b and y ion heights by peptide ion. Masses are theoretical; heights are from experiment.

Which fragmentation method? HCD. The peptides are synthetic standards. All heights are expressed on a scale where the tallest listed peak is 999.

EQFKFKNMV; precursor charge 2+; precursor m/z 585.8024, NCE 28
118.086 100 y_1
249.127 501 y_2
258.108 827 b_2
363.170 149 y_3
383.718 64 y_6^2+
404.721 16 b_6^2+
405.177 121 b_3
457.252 219 y_7^2+
461.743 219 b_7^2+
491.265 347 y_4
521.281 258 y_8^2+
527.263 579 b_8^2+
533.272 60 b_4
638.333 639 y_5
680.340 161 b_5
766.428 615 y_6
808.435 170 b_6
913.496 999 y_7
922.478 153 b_7
1053.519 69 b_8

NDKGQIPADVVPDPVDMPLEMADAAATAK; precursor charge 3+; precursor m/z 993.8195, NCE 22
147.113 25 y_1
218.150 23 y_2
319.198 51 y_3
390.235 43 y_4
461.272 43 y_5
470.230 151 b_9^2+
519.764 332 b_10^2+
543.252 64 b_5
569.299 197 b_11^2+
594.800 313 y_12^2+
647.336 53 y_7
656.336 584 b_6
660.320 86 y_13^2+
718.373 82 y_8
723.865 73 b_14^2+
773.399 65 b_15^2+
815.894 314 y_16^2+
824.426 29 b_8
830.912 97 b_16^2+
849.413 101 y_9
896.433 138 b_17^2+
921.934 999 y_18^2+
939.453 113 b_9
971.468 139 y_19^2+
978.456 87 y_10
1038.521 263 b_10
1091.540 58 y_11
1137.590 824 b_11
1188.593 456 y_12
1319.633 110 y_13
1434.660 98 y_14
1630.781 52 y_16
1842.861 95 y_18

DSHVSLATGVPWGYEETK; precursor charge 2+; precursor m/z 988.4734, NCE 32
147.113 42 y_1
248.160 122 y_2
340.125 998 b_3
377.203 54 y_3
439.194 431 b_4
506.246 119 y_4
526.226 256 b_5
532.772 4 b_11^2+
639.310 115 b_6
669.309 90 y_5
710.347 189 b_7
726.330 237 y_6
811.394 46 b_8
868.416 96 b_9
887.444 20 y_16^2+
912.410 53 y_7
967.484 142 b_10
1009.463 999 y_8
1108.531 47 y_9
1165.552 115 y_10
1250.616 8 b_12
1266.600 131 y_11
1307.638 6 b_13
1337.637 136 y_12
1450.721 47 y_13
1537.753 163 y_14
1636.822 40 y_15

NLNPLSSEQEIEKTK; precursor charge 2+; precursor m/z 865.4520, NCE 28
147.113 29 y_1
228.134 919 b_2
248.160 102 y_2
342.177 370 b_3
376.255 100 y_3
439.230 56 b_4
505.298 103 y_4
552.314 38 b_5
589.799 22 y_10^2+
618.382 68 y_5
639.346 31 b_6
646.341 25 y_11^2+
694.867 774 y_12^2+
726.378 21 b_7
747.425 43 y_6
751.888 719 y_13^2+
808.430 76 y_14^2+
855.421 14 b_8
875.483 81 y_7
1004.526 61 y_8
1091.558 221 y_9
1112.522 31 b_10
1178.590 355 y_10
1225.606 18 b_11
1291.674 87 y_11
1354.649 19 b_12
1388.727 999 y_12
1502.770 140 y_13

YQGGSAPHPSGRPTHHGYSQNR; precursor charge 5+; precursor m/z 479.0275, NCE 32
175.119 69 y_1
289.162 13 y_2
292.129 105 b_2
417.220 36 y_3
431.202 277 y_7^2+
499.575 23 y_13^3+
499.731 15 y_8^2+
504.252 173 y_4
531.926 591 y_14^3+
577.612 234 y_15^3+
598.781 50 y_10^2+
609.963 166 y_16^3+
633.642 41 y_17^3+
662.653 42 y_18^3+
667.316 108 y_5
676.832 32 y_11^2+
681.660 24 y_19^3+
700.667 27 y_20^3+
724.337 274 y_6
748.859 76 y_13^2+
797.385 999 y_14^2+
861.396 24 y_7
865.915 43 y_15^2+

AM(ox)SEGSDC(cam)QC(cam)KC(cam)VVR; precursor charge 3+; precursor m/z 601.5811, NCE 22
175.119 4 y_1
219.080 163 b_2
306.112 30 b_3
435.154 20 b_4
555.254 30 y_8^2+
612.768 12 y_9^2+
656.284 23 y_10^2+
684.794 164 y_11^2+
749.316 120 y_12^2+
792.832 999 y_13^2+
866.349 14 y_14^2+